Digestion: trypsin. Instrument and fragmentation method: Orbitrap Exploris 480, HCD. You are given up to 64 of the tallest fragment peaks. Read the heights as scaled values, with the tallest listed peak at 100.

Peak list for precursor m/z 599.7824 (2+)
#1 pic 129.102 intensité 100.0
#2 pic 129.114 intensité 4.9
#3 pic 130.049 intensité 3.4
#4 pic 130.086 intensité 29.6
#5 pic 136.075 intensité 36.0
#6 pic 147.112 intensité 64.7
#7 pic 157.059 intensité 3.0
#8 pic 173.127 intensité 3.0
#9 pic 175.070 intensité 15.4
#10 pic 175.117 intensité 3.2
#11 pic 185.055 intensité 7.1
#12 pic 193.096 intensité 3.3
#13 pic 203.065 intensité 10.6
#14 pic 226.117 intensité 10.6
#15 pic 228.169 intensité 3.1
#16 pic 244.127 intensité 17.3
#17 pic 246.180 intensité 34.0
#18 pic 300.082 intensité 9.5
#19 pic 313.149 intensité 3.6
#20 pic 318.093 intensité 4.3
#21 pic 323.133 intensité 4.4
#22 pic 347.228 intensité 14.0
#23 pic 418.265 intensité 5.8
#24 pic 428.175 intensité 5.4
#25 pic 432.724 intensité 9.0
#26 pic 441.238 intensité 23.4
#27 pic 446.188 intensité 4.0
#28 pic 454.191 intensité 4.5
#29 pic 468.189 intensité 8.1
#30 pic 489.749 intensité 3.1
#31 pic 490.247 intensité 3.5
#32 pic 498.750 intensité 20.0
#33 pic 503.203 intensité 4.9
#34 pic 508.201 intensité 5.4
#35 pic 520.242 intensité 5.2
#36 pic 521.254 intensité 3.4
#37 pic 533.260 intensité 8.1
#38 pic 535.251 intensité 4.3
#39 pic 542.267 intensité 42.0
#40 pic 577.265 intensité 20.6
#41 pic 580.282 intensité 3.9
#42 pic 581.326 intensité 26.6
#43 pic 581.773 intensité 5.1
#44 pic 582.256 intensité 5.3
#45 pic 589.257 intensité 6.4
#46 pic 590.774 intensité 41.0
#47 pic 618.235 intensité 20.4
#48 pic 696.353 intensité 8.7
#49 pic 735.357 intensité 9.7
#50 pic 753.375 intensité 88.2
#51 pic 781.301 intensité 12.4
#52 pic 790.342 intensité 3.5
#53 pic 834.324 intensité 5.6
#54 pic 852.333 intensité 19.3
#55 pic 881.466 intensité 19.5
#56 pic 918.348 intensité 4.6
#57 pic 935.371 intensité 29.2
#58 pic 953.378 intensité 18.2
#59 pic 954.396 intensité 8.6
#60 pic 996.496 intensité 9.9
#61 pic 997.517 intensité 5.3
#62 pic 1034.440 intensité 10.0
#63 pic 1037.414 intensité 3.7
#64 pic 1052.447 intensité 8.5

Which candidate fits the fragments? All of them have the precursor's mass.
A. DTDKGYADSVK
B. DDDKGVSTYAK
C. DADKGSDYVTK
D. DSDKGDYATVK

Select D (DSDKGDYATVK). The counts of b and y ions that match are 5 for A, 3 for B, 5 for C and 21 for D.

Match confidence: confident, 99%
Fragment assignments: 129.102 [y1-H2O+], 130.086 [y1-NH3+], 136.075 [imm. Y], 147.112 [y1+], 175.070 [a2+], 185.055 [b2-H2O+], 203.065 [b2+], 228.169 [y2-H2O+], 244.127 [DK internal], 246.180 [y2+], 300.082 [b3-H2O+], 318.093 [b3+], 347.228 [y3+], 418.265 [y4+], 428.175 [b4-H2O+], 432.724 [y8-NH3++], 441.238 [y8++], 446.188 [b4+], 468.189 [b9-H2O++], 489.749 [y9-H2O++], 490.247 [y9-H2O++ iso1], 498.750 [y9++], 503.203 [b5+], 533.260 [y10-H2O++], 542.267 [y10++], 581.326 [y5+], 590.774 [precursor-H2O++], 618.235 [b6+], 696.353 [y6+], 735.357 [y7-H2O+], 753.375 [y7+], 781.301 [b7+], 834.324 [b8-H2O+], 852.333 [b8+], 881.466 [y8+], 935.371 [b9-H2O+], 953.378 [b9+], 996.496 [y9+], 1034.440 [b10-H2O+], 1052.447 [b10+]